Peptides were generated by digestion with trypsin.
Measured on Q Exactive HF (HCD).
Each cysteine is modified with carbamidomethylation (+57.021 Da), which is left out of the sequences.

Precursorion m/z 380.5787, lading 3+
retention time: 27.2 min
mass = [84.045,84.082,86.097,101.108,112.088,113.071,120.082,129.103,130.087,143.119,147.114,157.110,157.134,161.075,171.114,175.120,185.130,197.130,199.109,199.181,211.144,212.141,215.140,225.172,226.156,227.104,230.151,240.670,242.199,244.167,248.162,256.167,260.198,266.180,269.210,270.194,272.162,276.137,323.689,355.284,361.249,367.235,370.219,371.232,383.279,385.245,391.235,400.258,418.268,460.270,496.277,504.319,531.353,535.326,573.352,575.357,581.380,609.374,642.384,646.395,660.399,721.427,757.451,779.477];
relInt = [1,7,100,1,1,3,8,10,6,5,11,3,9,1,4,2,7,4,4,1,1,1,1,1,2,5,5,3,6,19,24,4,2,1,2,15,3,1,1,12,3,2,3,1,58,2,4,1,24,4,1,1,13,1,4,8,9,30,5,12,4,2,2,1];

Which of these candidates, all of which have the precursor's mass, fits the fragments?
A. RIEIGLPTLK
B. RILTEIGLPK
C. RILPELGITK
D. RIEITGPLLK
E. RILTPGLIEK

Option: C; peptide: RILPELGITK. b and y ions with a match: 5 for A, 5 for B, 13 for C, 3 for D and 5 for E.

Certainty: high
Peaks accounted for:
- L/I immonium, 86.097
- b_3, 383.279
- b_5, 609.374
- y_2, 248.162
- y_4, 418.268
- b_2, 270.194
- y_5, 531.353
- a_3, 355.284
- y_1, 147.114
- y_1-H2O, 129.103
- a_5, 581.380
- K-NH3 immonium, 84.082
- a_2, 242.199
- y_1-NH3, 130.087
- y_2-H2O, 230.151
- PE internal, 227.104
- y_6-H2O, 642.384
- LG-CO internal, 143.119
- y_6, 660.399
- IT-H2O internal, 197.130
- LG internal, 171.114
- PE-CO internal, 199.109
- b_4^2, 240.670
- y_7-H2O^2, 370.219
- GIT internal, 272.162
- y_3, 361.249
- LGIT internal, 385.245
- y_7, 757.451
- IT internal, 215.140
- K immonium, 101.108
- R-NH3 immonium, 112.088
- y_5^2, 266.180
- y_4-H2O, 400.258
- LP internal, 211.144
- b_7, 779.477
- E-H2O immonium, 84.045